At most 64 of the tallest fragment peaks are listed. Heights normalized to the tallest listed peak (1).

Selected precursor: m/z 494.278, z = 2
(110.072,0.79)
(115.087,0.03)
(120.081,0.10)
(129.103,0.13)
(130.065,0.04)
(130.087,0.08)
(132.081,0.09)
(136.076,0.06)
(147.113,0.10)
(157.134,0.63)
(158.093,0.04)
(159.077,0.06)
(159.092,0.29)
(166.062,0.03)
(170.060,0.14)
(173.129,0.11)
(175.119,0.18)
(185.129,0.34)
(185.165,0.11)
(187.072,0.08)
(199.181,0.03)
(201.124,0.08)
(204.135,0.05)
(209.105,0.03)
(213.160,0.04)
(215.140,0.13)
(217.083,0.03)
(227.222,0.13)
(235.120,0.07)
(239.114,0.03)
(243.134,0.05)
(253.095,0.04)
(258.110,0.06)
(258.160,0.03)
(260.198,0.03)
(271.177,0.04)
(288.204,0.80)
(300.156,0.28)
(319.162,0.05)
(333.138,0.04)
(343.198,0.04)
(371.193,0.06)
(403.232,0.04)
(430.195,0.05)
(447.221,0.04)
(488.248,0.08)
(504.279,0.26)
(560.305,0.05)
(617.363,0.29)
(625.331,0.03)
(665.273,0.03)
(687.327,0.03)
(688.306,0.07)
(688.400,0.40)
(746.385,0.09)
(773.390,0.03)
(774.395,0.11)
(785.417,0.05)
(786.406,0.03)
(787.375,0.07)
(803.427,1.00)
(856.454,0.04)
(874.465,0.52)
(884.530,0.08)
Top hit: LADALTDLR
ID confidence: 99%
Monoisotopic mass: 986.5397 Da | Explained intensity: 60% | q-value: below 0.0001 | Taxon: Danio rerio | Precursor neutral mass: 986.541 Da | Residues the ladder does not order: none
Peaks accounted for: [(157.13, "a2"), (158.09, "y1-NH3"), (159.08, "int. AD-CO"), (175.12, "y1"), (185.13, "b2"), (187.07, "int. AD"), (215.14, "int. LT"), (217.08, "int. TD"), (258.11, "int. ADA"), (271.18, "y2-NH3"), (288.20, "y2"), (300.16, "b3"), (343.20, "a4"), (371.19, "b4"), (403.23, "y3"), (504.28, "y4"), (617.36, "y5"), (688.40, "y6"), (785.42, "y7-H2O"), (786.41, "y7-NH3"), (803.43, "y7"), (856.45, "y8-H2O"), (874.47, "y8")]
Probable co-eluting peptide: LEWLQDGK (2+, m/z 494.76): y1 147.11, y2 204.14, b2 243.13, y3 319.16, y4 447.22, y5 560.31, y6 746.39

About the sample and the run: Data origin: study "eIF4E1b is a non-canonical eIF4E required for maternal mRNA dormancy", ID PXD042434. The biological material was derived from Danio rerio. The proteins had been digested by trypsin. Fragmentation type: HCD.